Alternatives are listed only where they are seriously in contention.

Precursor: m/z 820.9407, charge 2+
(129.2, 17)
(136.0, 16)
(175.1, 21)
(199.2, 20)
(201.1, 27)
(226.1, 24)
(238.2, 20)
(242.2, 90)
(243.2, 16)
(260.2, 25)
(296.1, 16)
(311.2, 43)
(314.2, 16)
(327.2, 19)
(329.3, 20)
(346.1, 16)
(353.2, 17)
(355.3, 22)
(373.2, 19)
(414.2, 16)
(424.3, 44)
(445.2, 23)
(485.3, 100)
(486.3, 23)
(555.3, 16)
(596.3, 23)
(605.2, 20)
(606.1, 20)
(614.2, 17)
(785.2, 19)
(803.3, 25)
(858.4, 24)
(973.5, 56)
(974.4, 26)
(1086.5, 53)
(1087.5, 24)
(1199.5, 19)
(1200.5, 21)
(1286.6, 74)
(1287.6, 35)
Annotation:
y2 +LK: 260.2
y4 +PQ: 485.3
y5 +E: 614.2
y7 +ED: 858.4
y8 +D: 973.5
y9 +L: 1086.5
y10 +L: 1199.5
y11 +S: 1286.6
b3 +AGI: 242.2
b4 +I: 355.3
b6 +SL: 555.3
y5-18: 596.3
b5-18: 424.3
a4: 327.2
a5: 414.2
b2 or y1-18: 129.2
y4 13C: 486.3
y8 13C: 974.4
y9 13C: 1087.5
y11 13C: 1287.6
Match: AGIISLLDEDEPQLK (0.99)
Modifications: none
Formula: C72H121N17O26
Calculated mass: 1639.8669 Da
Protein: 26S proteasome non-ATPase regulatory subunit 1 (PSMD1, Q99460)
Residues: 6-20
Precursor neutral mass: 1639.867 Da
Termini: one end was not made by the enzyme
Order taken from the database: A1-I3, E9-D10, P12-Q13, L14-K15

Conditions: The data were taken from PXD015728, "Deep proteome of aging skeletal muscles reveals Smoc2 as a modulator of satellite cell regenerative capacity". Organism(s): Homo sapiens. Digestion of the proteins employed trypsin. Acquired on Orbitrap Fusion Lumos. Low-resolution MS/MS; allow 0.5 m/z on fragment masses.